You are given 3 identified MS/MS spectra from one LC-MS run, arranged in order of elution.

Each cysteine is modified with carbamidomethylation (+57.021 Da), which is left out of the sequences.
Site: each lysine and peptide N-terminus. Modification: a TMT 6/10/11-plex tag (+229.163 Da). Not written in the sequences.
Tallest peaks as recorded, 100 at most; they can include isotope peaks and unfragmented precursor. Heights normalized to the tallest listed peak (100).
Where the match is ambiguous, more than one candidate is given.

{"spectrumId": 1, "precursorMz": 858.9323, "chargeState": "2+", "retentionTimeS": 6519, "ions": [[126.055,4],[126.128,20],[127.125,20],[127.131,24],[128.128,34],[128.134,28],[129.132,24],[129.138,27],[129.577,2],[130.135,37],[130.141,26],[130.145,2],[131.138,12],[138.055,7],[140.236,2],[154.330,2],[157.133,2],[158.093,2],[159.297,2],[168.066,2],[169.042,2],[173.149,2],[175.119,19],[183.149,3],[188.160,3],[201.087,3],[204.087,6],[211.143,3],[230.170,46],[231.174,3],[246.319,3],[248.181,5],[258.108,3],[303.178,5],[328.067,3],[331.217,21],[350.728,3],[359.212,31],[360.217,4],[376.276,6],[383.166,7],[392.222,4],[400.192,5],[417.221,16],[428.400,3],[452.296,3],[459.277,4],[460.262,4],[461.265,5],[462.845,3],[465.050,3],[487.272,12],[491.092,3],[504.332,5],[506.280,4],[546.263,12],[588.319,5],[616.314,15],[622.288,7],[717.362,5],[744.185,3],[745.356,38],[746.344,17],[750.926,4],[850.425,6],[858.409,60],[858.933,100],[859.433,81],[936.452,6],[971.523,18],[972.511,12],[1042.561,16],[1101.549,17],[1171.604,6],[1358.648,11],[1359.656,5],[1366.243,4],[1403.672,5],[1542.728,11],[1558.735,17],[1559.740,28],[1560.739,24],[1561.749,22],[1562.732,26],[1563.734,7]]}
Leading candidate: Q(deam)QEELLAEENQR
Estimated confidence: 99%
Runners-up: none in contention
Calculated monoisotopic mass: 1715.8529 Da
Intensity explained: 71%
Residues whose order the peaks leave open: none
Peak annotations:
- parent 2+, 858.933
- parent 2+ M+1, 859.433
- tag ion, 230.170
- b4, 745.356
- tag reporter, 130.135
- tag reporter, 128.128
- b1, 359.212
- tag reporter, 128.134
- tag reporter, 129.138
- tag reporter, 130.141
- tag reporter, 127.131
- tag reporter, 129.132
- a1, 331.217
- tag reporter, 126.128
- tag reporter, 127.125
- y1, 175.119
- b6, 971.523
- y9, 1101.549
- y6, 746.344
- y3, 417.221
- b7, 1042.561
- b3, 616.314
- b2, 487.272
- y8, 972.511
- tag reporter, 131.138
- y4, 546.263
- y11, 1358.648
- parent-NH3 2+, 850.425
- b8, 1171.604
- a3, 588.319
- y3-NH3, 400.192
- y11 M+1, 1359.656
- y2, 303.178
- a4, 717.362
- b1 M+1, 360.217
- a2, 459.277
- AE internal, 201.087
- tag ion M+1, 231.174
- QE internal, 258.108
- tag reporter, 130.145
- y1-NH3, 158.093

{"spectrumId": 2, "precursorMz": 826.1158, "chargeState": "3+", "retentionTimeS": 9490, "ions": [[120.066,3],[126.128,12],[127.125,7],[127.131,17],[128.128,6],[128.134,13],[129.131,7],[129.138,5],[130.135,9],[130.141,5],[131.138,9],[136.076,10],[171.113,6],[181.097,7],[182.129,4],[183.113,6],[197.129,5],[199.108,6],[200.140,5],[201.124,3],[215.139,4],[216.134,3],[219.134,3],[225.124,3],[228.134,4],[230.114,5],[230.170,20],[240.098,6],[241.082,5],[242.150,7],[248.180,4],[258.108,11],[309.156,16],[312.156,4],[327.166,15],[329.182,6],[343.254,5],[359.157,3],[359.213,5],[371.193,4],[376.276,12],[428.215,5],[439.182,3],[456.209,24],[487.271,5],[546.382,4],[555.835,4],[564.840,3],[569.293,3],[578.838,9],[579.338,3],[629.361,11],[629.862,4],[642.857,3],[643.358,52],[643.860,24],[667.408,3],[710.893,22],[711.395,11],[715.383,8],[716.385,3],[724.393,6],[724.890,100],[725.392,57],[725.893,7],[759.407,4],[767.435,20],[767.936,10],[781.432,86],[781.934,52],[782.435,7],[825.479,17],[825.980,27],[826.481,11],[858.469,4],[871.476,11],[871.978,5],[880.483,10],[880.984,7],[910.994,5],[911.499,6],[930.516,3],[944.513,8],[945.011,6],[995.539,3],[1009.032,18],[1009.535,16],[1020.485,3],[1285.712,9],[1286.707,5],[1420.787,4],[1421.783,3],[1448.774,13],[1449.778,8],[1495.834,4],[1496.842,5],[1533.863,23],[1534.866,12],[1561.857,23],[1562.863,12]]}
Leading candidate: LQGRPFVEEYIPTQEIQVT
Estimated confidence: 99%
Runners-up: none in contention
Calculated monoisotopic mass: 2475.3212 Da
Intensity explained: 76%
Specificity: one end was not made by the enzyme
Residues whose order the peaks leave open: Q2-E8, P12-T13, I16-Q17
Peak annotations:
- b10 2+, 724.890
- b11 2+, 781.432
- b10 2+ M+1, 725.392
- b11 2+ M+1, 781.934
- b9 2+, 643.358
- PTQE internal, 456.209
- b9 2+ M+1, 643.860
- b11, 1561.857
- a11, 1533.863
- tag ion, 230.170
- b15 2+, 1009.032
- tag reporter, 127.131
- b15 2+ M+1, 1009.535
- PTQ-H2O internal, 309.156
- PTQ internal, 327.166
- b10, 1448.774
- tag reporter, 128.134
- a11 M+1, 1534.866
- b11 M+1, 1562.863
- tag reporter, 126.128
- QE internal, 258.108
- b13-H2O 2+, 871.476
- immonium Y, 136.076
- b13 2+, 880.483
- b8 2+, 578.838
- b9, 1285.712
- tag reporter, 130.135
- tag reporter, 131.138
- b14 2+, 944.513
- b10 M+1, 1449.778
- b11 2+ M+2, 782.435
- b13 2+ M+1, 880.984
- IQ internal, 242.150
- tag reporter, 127.125
- b10 2+ M+2, 725.893
- PT-H2O internal, 181.097
- tag reporter, 129.131
- b14 2+ M+1, 945.011
- PT internal, 199.108
- QE-H2O internal, 240.098
- tag reporter, 128.128
- PT-CO internal, 171.113
- y3-H2O, 329.182
- TQ internal, 230.114
- b13-H2O 2+ M+1, 871.978
- QV-CO internal, 200.140
- tag reporter, 130.141
- b1, 343.254
- b9 M+1, 1286.707
- tag reporter, 129.138
- QV internal, 228.134
- a10, 1420.787
- QEI internal, 371.193
- y1, 120.066
- b8 2+ M+1, 579.338
- a10 M+1, 1421.783
- TQE internal, 359.157
- PTQEI internal, 569.293
- y2-H2O, 201.124
- y2, 219.134
- b4-NH3, 667.408

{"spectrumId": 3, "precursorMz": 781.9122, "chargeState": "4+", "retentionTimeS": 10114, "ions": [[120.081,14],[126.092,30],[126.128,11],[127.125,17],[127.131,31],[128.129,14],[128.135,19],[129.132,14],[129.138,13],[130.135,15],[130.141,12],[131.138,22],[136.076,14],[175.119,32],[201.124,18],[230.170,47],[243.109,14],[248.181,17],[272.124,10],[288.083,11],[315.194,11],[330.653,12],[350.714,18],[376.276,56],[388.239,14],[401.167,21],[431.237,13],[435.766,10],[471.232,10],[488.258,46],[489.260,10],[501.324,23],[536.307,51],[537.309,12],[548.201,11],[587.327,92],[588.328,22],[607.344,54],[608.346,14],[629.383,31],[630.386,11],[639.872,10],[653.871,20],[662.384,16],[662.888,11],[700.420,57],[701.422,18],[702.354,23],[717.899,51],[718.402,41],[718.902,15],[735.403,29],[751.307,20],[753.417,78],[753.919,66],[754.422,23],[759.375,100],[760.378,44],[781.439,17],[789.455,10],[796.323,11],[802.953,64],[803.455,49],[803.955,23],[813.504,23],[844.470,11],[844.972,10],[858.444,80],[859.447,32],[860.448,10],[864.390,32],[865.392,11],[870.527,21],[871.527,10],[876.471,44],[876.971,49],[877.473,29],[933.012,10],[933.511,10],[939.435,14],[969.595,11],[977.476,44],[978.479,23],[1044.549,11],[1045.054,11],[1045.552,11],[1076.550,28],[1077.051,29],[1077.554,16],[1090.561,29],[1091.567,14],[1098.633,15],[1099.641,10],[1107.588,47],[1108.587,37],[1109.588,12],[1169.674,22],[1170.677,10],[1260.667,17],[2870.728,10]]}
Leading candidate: SALQAIGVEAHQAVM(ox)IGDDIVGDVGGAQR via the M+2 peak
Estimated confidence: 99%
Runners-up: none in contention
Calculated monoisotopic mass: 3121.6029 Da
Intensity explained: 69%
Residues whose order the peaks leave open: S1-A2, G17-D19, G26-Q28
Peak annotations:
- y8, 759.375
- y6, 587.327
- y9, 858.444
- b13 2+, 753.417
- b13 2+ M+1, 753.919
- b14 2+, 802.953
- b5, 700.420
- b12 2+, 717.899
- b15 2+ M+1, 876.971
- b14 2+ M+1, 803.455
- tag ion, 230.170
- y5, 488.258
- y19 2+, 977.476
- b15 2+, 876.471
- y8 M+1, 760.378
- b12 2+ M+1, 718.402
- y1, 175.119
- y9 M+1, 859.447
- b4, 629.383
- tag reporter, 127.131
- b19 2+ M+1, 1077.051
- b15 2+ M+2, 877.473
- b19 2+, 1076.550
- b13 2+ M+2, 754.422
- b6, 813.504
- b14 2+ M+2, 803.955
- b3, 501.324
- y7, 702.354
- tag reporter, 131.138
- y6 M+1, 588.328
- b10, 1169.674
- b7, 870.527
- IGDD internal, 401.167
- b11 2+, 653.871
- tag reporter, 128.135
- b5 M+1, 701.422
- tag reporter, 127.125
- b19 2+ M+2, 1077.554
- tag reporter, 130.135
- b9, 1098.633
- b12 2+ M+2, 718.902
- b2, 388.239
- tag reporter, 129.132
- tag reporter, 128.129
- y4, 431.237
- tag reporter, 129.138
- tag reporter, 130.141
- tag reporter, 126.128
- b8, 969.595
- b4 M+1, 630.386
- GDD internal, 288.083
- y5-NH3, 471.232
- y9 M+2, 860.448
- b16 2+, 933.012
- b10 M+1, 1170.677
- b7 M+1, 871.527
- b16 2+ M+1, 933.511
- b9 M+1, 1099.641
- VGD internal, 272.124
- y5 M+1, 489.260

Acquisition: Sampled organism(s): Homo sapiens. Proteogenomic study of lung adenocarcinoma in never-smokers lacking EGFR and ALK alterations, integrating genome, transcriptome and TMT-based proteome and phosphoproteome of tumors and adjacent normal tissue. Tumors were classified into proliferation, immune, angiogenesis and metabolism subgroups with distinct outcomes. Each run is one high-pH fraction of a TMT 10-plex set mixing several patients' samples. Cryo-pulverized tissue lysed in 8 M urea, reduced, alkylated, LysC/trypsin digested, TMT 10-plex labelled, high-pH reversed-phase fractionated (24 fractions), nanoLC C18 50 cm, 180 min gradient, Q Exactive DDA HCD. The sample: material: lung tissue; clinical group: never-smoker lung adenocarcinoma without EGFR or ALK alteration; extract: tryptic peptides, high-pH reversed-phase fraction, global proteome; fraction: 10. The digestion used trypsin. Instrument = Q Exactive; fragmentation = HCD.